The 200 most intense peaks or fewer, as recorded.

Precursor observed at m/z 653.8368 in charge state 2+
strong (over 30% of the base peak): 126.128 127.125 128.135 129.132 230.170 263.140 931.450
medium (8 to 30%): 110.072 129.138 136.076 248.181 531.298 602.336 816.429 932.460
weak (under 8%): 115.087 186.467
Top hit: [TMT6plex]-TAEAVDDIPF (confidence 99%)
Molecular formula: C56[13C]4H92N11[15N]O20
Calculated monoisotopic mass: 1305.6655 Da
Error: -5.0 ppm
Intensity explained: 91%
Species: Danio rerio
Identified fragments:
* 126.128 = reporter
* 127.125 = reporter
* 128.135 = reporter
* 129.132 = reporter
* 129.138 = reporter
* 230.170 = whole tag
* 263.140 = y2
* 531.298 = b3
* 602.336 = b4
* 816.429 = b6
* 931.450 = b7
* 932.460 = b7 isotope

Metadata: Species sampled: Danio rerio. Zebrafish were exposed for 21 days to the aromatase inhibitor fadrozole at 0, 0.1, 1 and 10 µg/L in a fish short-term reproduction assay to link aromatase inhibition with reproductive effects. Liver and gonad proteomes of each sex were quantified by TMT-6plex, with the dose groups and replicates pooled into one multiplexed run per tissue. The sample: material: liver; time: 21 days exposure. The sample was digested using trypsin. The mass spectrometer used for acquisition was Q Exactive.